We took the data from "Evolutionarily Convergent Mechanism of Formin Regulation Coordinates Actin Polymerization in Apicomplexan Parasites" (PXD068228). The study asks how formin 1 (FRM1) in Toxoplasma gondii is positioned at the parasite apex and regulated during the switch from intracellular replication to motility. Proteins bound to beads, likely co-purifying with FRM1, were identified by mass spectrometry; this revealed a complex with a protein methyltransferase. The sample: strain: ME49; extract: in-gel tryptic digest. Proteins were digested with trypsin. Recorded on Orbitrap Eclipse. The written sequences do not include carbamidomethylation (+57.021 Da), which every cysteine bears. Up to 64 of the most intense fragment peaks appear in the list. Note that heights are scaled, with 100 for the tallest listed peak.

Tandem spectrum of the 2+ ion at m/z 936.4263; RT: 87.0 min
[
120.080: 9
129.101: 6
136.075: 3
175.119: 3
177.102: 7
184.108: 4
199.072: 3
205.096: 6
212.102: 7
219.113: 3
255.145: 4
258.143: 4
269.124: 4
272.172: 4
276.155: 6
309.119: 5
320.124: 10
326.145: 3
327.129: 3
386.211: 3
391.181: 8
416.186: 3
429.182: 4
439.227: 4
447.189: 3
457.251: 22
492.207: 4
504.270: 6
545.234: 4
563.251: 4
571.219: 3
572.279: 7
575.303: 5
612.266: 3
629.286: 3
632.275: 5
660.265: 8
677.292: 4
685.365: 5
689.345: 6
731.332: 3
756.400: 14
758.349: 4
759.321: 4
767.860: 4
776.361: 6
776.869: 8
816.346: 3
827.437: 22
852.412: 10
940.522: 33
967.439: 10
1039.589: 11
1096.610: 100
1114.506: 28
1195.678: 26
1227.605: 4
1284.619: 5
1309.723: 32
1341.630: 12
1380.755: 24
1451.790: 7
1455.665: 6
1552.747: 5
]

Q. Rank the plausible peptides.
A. GFDPNGGIFDYNALDEK (confidence 99%)

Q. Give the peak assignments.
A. 120.08 -> Imm-F, 129.10 -> y(1)-H2O, 136.08 -> Imm-Y, 177.10 -> a(2), 205.10 -> b(2), 258.14 -> y(2)-H2O, 269.12 -> internal PNG, 276.16 -> y(2), 320.12 -> b(3), 326.15 -> internal PNGG, 327.13 -> internal DPN, 391.18 -> y(3), 439.23 -> internal PNGGI, 504.27 -> y(4), 571.22 -> b(6)-NH3, 575.30 -> y(5), 689.35 -> y(6), 758.35 -> b(8), 767.86 -> y(14)-H2O++, 776.87 -> y(14)++, 852.41 -> y(7), 967.44 -> y(8), 1114.51 -> y(9), 1227.61 -> y(10), 1284.62 -> y(11), 1341.63 -> y(12), 1455.67 -> y(13), 1552.75 -> y(14)
Probable co-eluting peptide: FGDTAANVGVLAALDANPR (2+, m/z 936.48): 175.12 -> y(1), 272.17 -> y(2), 457.25 -> y(4), 492.21 -> b(5), 572.28 -> y(5), 677.29 -> b(7), 685.37 -> y(6), 756.40 -> y(7), 776.36 -> b(8), 827.44 -> y(8), 940.52 -> y(9), 1039.59 -> y(10), 1096.61 -> y(11), 1195.68 -> y(12), 1309.72 -> y(13), 1380.76 -> y(14), 1451.79 -> y(15)